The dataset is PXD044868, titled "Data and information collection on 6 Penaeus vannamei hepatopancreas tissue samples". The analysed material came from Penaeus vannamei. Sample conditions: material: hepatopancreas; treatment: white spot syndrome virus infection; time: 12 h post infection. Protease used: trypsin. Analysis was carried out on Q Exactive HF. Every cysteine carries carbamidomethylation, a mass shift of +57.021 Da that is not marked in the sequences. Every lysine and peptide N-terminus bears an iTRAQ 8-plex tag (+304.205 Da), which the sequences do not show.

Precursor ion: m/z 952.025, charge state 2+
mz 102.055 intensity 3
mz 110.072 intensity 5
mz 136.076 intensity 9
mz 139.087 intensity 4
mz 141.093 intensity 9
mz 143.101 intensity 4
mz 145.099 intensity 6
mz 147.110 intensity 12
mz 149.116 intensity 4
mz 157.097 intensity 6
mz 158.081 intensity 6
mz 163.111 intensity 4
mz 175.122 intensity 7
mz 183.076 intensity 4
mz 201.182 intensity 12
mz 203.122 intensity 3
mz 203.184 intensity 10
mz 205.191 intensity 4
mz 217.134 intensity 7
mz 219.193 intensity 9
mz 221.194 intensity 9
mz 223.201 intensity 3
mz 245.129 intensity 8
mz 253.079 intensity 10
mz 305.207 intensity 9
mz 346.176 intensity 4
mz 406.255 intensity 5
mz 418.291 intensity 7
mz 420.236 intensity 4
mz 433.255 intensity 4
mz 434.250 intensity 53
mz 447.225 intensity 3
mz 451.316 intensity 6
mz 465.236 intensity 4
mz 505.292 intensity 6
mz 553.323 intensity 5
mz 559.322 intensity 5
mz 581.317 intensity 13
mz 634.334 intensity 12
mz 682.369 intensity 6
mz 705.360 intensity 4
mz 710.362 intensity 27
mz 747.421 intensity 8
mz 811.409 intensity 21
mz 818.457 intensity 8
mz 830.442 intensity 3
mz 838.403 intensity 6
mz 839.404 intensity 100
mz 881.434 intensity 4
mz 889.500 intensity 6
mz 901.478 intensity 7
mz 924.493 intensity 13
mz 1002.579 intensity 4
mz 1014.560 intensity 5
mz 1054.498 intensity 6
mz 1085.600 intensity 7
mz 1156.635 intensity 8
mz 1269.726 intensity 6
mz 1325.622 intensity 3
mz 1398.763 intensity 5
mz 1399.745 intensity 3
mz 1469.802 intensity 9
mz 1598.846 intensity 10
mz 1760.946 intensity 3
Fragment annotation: {"y1": 175.12, "y5": 559.32, "y8": 830.44, "y9": 901.48, "y10": 1014.56, "y11": 1085.60, "y12": 1156.64, "y13": 1269.73, "y14": 1398.76, "y15": 1469.80, "b1": 434.25, "b2": 505.29, "b3": 634.33, "b4": 747.42, "b5": 818.46, "b6": 889.50, "b7": 1002.58, "imm E": 102.06}
Sequences that fit: {"EAELAALAAAEAELAR": "very high"}
Chemical formula: C75[13C]7H139N22[15N]O28
Bond coverage: 10 of 15
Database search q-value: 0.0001
Protein match: Calphotin (C7M84_023934, A0A423U2N3)
Protein positions: 376-391
Neutral mass: 1902.035 Da
Order not shown by the fragments: A9-E11, A12-A15